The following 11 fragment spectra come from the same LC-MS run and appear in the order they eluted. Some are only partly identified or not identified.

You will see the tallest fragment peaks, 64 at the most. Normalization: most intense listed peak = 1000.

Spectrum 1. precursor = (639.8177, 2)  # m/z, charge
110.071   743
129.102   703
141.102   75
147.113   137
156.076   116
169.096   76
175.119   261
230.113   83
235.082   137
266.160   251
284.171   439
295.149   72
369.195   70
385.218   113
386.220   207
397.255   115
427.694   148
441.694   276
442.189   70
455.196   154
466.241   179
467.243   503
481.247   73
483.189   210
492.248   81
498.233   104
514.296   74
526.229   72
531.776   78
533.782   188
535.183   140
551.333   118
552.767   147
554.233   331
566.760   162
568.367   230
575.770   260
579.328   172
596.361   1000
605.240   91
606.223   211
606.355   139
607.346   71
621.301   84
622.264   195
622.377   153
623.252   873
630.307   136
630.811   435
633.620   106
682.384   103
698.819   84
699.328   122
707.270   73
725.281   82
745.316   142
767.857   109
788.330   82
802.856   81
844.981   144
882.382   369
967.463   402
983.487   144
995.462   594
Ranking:
1. C(pam)RNNWHIHK (45%)
2. none of these (55%)
Peak identities:
- immonium H, 110.071
- y1-H2O, 129.102
- b7, 995.462
- y2, 284.171
- precursor-H2O²⁺, 630.811
- a7, 967.463
- b6, 882.382
- b6²⁺, 441.694
- y2-H2O, 266.160
- b8²⁺, 566.760
- b5, 745.316
- y1, 147.113
- y3, 397.255
- b7²⁺, 498.233

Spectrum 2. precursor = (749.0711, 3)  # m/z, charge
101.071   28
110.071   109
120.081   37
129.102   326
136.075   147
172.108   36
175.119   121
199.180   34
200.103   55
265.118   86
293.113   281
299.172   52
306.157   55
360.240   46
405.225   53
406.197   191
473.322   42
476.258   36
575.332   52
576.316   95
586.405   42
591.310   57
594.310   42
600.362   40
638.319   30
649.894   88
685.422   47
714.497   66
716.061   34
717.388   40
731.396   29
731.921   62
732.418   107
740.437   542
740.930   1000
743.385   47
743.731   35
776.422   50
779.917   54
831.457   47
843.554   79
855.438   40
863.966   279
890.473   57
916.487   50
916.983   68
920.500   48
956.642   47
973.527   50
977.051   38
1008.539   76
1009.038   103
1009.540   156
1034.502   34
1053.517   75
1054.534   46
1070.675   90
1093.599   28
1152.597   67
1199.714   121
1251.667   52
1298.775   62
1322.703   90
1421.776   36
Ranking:
1. YELLPAHVAVVYNGKSELSR (99%)
Peak identities:
- b2, 293.113
- y16²⁺, 863.966
- b3, 406.197
- immonium Y, 136.075
- y1, 175.119
- immonium H, 110.071
- y12, 1322.703
- a2, 265.118
- y9, 1053.517
- y10, 1152.597
- y5, 591.310
- y8, 890.473
- PAH internal, 306.157
- y14²⁺, 779.917
- PAHV internal, 405.225
- y11, 1251.667
- PAHVAV internal, 575.332
- y7, 776.422
- y17²⁺, 920.500
- precursor-NH3³⁺, 743.385
- y16-NH3²⁺, 855.438
- y18²⁺, 977.051
- PAHVA internal, 476.258
- y13, 1421.776
- b10, 1093.599

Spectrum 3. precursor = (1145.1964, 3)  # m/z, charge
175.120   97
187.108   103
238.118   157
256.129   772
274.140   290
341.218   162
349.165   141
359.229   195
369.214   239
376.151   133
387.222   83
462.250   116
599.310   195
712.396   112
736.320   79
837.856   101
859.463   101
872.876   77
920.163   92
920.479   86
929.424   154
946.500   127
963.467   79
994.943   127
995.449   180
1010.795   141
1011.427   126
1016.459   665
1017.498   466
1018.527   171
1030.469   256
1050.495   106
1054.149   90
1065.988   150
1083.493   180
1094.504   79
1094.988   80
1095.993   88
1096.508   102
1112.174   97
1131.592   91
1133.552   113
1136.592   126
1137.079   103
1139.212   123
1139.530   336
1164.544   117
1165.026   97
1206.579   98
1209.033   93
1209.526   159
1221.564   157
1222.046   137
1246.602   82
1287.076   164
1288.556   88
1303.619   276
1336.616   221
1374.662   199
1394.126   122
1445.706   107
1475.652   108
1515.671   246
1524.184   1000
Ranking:
1. VSSLPYDVMNHREAEEMAAGNDASFLHIC(pam)R (90%)
Peak identities:
- y26²⁺, 1524.184
- b3-H2O, 256.129
- precursor-NH3³⁺, 1139.530
- b3, 274.140
- y11, 1303.619
- b18²⁺, 1030.469
- y26-NH3²⁺, 1515.671
- b4-H2O, 369.214
- y23²⁺, 1336.616
- y12, 1374.662
- y4, 599.310
- a4, 359.229
- b17²⁺ 13C, 995.449
- y22²⁺, 1287.076
- b22²⁺ 13C, 1209.526
- y21²⁺, 1221.564
- b16²⁺, 929.424
- b19²⁺, 1065.988
- y2, 349.165
- PYD internal, 376.151
- b17²⁺, 994.943
- y7, 946.500
- precursor-H2O³⁺, 1139.212
- y24²⁺, 1394.126
- y20²⁺, 1164.544
- y3, 462.250
- y5, 712.396
- y25²⁺, 1475.652
- y13, 1445.706
- b2, 187.108
- y6, 859.463
- y1, 175.120
- y29³⁺, 1112.174
- b22²⁺, 1209.033
- y27³⁺, 1054.149
- y19²⁺, 1095.993
- b4, 387.222
- y10, 1246.602
- b20²⁺, 1094.504

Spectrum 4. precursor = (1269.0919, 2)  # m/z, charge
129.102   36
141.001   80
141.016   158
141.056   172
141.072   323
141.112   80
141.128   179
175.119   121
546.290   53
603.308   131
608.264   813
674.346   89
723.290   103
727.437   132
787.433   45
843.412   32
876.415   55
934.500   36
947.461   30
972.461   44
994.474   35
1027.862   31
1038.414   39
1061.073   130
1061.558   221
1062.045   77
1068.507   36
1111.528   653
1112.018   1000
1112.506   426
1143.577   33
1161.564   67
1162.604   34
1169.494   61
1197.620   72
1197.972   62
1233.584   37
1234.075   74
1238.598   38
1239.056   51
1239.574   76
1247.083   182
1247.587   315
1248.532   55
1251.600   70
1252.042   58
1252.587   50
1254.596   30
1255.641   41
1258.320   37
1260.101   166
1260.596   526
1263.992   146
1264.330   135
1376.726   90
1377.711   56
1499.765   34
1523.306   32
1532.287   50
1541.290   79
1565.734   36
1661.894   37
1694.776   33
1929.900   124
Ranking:
1. TVDSFHRELGLIMWEDC(pam)GMAR (35%)
2. none of these (65%)
Peak identities:
- y5, 608.264
- y18²⁺, 1111.528
- precursor-NH3²⁺, 1260.596
- precursor-H2O²⁺, 1260.101
- b16, 1929.900
- y1, 175.119
- y6, 723.290
- b8, 972.461
- b11, 1255.641
- y8, 1038.414
- b11-NH3, 1238.598
- b9-NH3, 1068.507
- y13, 1565.734
- y16²⁺, 994.474
- b13, 1499.765
- y14, 1694.776
- b7, 843.412

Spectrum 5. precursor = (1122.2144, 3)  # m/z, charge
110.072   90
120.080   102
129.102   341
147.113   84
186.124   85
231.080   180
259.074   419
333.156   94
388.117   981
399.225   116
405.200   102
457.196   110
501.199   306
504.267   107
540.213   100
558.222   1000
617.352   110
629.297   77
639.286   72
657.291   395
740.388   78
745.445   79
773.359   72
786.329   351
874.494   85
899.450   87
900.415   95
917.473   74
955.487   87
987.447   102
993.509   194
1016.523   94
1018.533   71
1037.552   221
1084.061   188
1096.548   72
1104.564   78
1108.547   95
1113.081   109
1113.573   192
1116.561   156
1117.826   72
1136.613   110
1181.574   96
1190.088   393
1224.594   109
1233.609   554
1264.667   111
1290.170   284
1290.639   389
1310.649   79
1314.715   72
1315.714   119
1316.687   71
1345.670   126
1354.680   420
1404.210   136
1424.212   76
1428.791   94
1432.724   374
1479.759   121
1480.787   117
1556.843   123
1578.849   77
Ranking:
1. (+26)-CEELGVEISPDMKDVDVSQQVYEKLVEEK (90%)
Peak identities:
- b5, 558.222
- b3, 388.117
- y21²⁺, 1233.609
- y23²⁺, 1354.680
- b2, 259.074
- b6, 657.291
- y20²⁺, 1190.088
- y25²⁺, 1432.724
- b7, 786.329
- y1-H2O, 129.102
- b4, 501.199
- y22²⁺, 1290.170
- y8, 1037.552
- y18²⁺, 1084.061
- a2, 231.080
- y24²⁺, 1404.210
- y23-H2O²⁺, 1345.670
- y12, 1479.759
- ELGV internal, 399.225
- y10, 1264.667
- y9, 1136.613
- y5, 617.352
- y21-H2O²⁺, 1224.594
- y4, 504.267
- y3, 405.200
- b5-H2O, 540.213
- y20-NH3²⁺, 1181.574
- y7, 874.494
- y1, 147.113
- y6, 745.445
- y12²⁺, 740.388
- a6, 629.297
- y13, 1578.849
- y25-NH3²⁺, 1424.212
- b6-H2O, 639.286
- y17²⁺, 1018.533

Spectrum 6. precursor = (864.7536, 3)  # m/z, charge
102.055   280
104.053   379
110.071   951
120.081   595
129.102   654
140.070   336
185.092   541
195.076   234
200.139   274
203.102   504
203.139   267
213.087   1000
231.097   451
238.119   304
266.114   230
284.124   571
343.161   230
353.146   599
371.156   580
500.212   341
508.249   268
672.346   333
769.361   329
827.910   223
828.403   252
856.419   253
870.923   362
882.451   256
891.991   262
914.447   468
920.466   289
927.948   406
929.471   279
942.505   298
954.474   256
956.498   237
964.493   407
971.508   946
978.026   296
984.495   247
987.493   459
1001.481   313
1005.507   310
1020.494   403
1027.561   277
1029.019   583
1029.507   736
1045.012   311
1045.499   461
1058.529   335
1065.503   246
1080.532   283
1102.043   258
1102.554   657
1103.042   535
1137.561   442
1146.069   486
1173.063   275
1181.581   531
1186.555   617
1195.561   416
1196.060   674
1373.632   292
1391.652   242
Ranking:
1. ETASFEALRPSSDMVGLEHAFNLA (90%)
Peak identities:
- b2-H2O, 213.087
- immonium H, 110.071
- y9, 971.508
- b22²⁺ 13C, 1196.060
- b10, 1102.554
- b22-H2O²⁺, 1186.555
- immonium F, 120.081
- y19²⁺, 1029.019
- b4-H2O, 371.156
- b3-H2O, 284.124
- PS internal, 185.092
- y22²⁺, 1181.581
- a2, 203.102
- y21²⁺, 1146.069
- b9-H2O, 987.493
- b2, 231.097
- y21-NH3²⁺, 1137.561
- b22²⁺, 1195.561
- y18²⁺, 964.493
- b19-H2O²⁺, 1020.494
- immonium M, 104.053
- y6, 672.346
- b9, 1005.507
- b13-H2O, 1373.632
- y17-NH3²⁺, 920.466
- a1, 102.055
- y22-NH3²⁺, 1173.063
- y2, 203.139
- y9-NH3, 954.474
- b13, 1391.652

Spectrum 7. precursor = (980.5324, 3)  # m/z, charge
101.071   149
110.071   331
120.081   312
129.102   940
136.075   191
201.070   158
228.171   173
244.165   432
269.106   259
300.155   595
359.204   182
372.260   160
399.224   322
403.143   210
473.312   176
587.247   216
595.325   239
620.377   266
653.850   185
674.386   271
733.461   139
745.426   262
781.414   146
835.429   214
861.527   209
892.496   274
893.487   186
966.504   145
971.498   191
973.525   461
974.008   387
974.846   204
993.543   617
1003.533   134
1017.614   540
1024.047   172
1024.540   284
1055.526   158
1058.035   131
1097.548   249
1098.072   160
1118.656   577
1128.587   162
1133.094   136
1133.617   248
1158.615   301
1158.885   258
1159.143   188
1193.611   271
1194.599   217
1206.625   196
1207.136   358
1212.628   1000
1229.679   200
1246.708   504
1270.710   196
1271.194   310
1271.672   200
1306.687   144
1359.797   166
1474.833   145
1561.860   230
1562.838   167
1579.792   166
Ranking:
1. ADIVKFAFTPCLASDIQTGVQLFTKPK via the M+1 peak (99%)
Peak identities:
- y1-H2O, 129.102
- b9, 993.543
- b3, 300.155
- y10, 1118.656
- y9, 1017.614
- y11, 1246.708
- y18²⁺, 973.525
- y2, 244.165
- y22²⁺ 13C, 1207.136
- b4, 399.224
- immonium F, 120.081
- y19²⁺ 13C, 1024.540
- b8, 892.496
- b11, 1193.611
- b6, 674.386
- y5, 620.377
- b7, 745.426
- y14, 1561.860
- PCLASD internal, 587.247
- y7, 861.527
- y11-NH3, 1229.679
- y22²⁺, 1206.625
- b12²⁺, 653.850
- y4, 473.312
- VK internal, 228.171
- y19²⁺, 1024.047
- b15, 1579.792
- y12, 1359.797
- y3, 372.260
- PC internal, 201.070
- immonium Q, 101.071
- y13, 1474.833
- b12, 1306.687
- y6, 733.461
- y21²⁺, 1133.094

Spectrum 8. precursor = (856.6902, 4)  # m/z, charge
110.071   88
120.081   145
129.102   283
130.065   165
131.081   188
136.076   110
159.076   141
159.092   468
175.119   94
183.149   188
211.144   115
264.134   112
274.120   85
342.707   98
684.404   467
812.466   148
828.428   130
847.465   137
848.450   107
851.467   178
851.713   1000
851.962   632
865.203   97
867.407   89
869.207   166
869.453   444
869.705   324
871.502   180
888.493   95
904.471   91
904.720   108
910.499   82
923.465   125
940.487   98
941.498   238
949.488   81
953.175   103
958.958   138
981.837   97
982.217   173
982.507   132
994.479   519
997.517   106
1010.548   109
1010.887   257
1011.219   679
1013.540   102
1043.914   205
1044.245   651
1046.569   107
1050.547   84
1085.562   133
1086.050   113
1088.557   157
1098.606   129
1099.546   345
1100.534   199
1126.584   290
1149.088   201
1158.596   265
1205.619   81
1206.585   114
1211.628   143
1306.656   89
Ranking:
1. DSLLSARECRNWWDALAPIVNAEQPDLIAR via the M+1 peak (90%)
Peak identities:
- b17²⁺, 994.479
- immonium W, 159.092
- y6, 684.404
- b19²⁺, 1099.546
- y10, 1126.584
- y8, 941.498
- b20²⁺, 1149.088
- y7, 812.466
- b16²⁺, 958.958
- y6²⁺, 342.707
- y1, 175.119

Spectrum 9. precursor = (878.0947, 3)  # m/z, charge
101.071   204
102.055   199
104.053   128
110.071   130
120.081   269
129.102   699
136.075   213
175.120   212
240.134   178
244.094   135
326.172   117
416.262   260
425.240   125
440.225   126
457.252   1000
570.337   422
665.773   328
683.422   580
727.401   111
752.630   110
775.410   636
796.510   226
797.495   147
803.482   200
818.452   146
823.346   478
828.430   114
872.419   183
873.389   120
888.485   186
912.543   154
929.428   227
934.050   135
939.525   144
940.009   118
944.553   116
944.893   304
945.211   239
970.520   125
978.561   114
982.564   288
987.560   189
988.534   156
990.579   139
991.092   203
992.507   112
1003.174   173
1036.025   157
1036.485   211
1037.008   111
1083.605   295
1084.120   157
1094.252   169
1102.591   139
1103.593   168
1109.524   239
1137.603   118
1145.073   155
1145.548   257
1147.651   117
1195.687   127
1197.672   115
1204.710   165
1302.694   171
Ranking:
1. GSAQAFSAIM(ox)GGVDSIDVLPFDAAVR, carrying a sodium ion in place of a proton (+21.982 Da) at an undetermined site (40%)
2. none of these (60%)
Peak identities:
- y7, 775.410
- immonium F, 120.081
- y4, 416.262
- y21²⁺, 1109.524
- y1, 175.120
- immonium Q, 101.071
- y9, 987.560
- y8, 888.485
- precursor-NH3³⁺, 872.419
- y12, 1302.694
- y10 13C, 1103.593
- y20²⁺, 1036.025
- y22²⁺, 1145.073
- y10, 1102.591
- immonium M, 104.053
- DVLP internal, 425.240
- y9-NH3, 970.520
- y11-H2O, 1197.672
- y19²⁺, 992.507

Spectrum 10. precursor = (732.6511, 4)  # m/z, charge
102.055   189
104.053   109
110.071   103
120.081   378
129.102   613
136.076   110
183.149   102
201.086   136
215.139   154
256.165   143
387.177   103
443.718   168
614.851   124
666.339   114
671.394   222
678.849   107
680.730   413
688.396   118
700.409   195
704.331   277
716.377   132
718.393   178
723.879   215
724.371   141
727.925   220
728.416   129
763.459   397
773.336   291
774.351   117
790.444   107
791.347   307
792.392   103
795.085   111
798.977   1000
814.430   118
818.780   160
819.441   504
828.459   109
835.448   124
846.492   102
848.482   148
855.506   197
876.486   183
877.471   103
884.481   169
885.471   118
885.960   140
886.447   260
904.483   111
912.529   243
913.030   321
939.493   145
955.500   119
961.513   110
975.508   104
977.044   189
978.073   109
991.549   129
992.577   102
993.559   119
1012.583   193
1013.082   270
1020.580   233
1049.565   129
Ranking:
1. (+26)-LSFSNESIAENIAALIDSVVKARPASAK (35%)
2. none of these (65%)
Peak identities:
- y16²⁺, 798.977
- y1-H2O, 129.102
- y15²⁺, 763.459
- immonium F, 120.081
- y18²⁺ 13C, 913.030
- b7, 791.347
- b7-H2O, 773.336
- b6, 704.331
- y20²⁺ 13C, 1013.082
- b8-H2O, 886.447
- y18²⁺, 912.529
- y13²⁺, 671.394
- y14²⁺, 727.925
- y17²⁺, 855.506
- y7, 700.409
- y20²⁺, 1012.583
- immonium E, 102.055
- y19²⁺, 977.044
- IAA internal, 256.165
- y12²⁺, 614.851

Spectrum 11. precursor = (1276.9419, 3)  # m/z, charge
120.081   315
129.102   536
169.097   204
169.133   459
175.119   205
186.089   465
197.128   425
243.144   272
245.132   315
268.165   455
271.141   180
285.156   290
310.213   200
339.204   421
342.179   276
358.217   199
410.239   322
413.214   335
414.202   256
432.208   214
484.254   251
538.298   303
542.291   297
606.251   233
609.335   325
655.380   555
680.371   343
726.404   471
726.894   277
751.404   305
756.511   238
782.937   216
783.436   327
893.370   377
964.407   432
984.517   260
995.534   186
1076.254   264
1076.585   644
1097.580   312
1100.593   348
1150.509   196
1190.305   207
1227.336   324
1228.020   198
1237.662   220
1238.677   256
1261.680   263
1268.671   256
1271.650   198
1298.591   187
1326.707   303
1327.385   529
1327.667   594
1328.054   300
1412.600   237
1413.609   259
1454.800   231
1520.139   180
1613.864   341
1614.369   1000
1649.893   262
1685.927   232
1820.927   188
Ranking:
1. ANVFSEANFEDEVLKSDIPVLVDFWATWC(pam)GPCR (40%)
2. none of these (60%)
Peak identities:
- b2, 186.089
- y8, 964.407
- y7, 893.370
- immonium F, 120.081
- b3, 285.156
- y11 13C, 1413.609
- y11, 1412.600
- y5, 606.251
- y4, 432.208
- y1, 175.119
- y9, 1150.509

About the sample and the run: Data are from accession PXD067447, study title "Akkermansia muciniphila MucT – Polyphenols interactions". The sample was taken from Akkermansia muciniphila ATCC BAA-835. Proteins were digested with trypsin. Fragmentation: HCD; instrument: Orbitrap Exploris 480.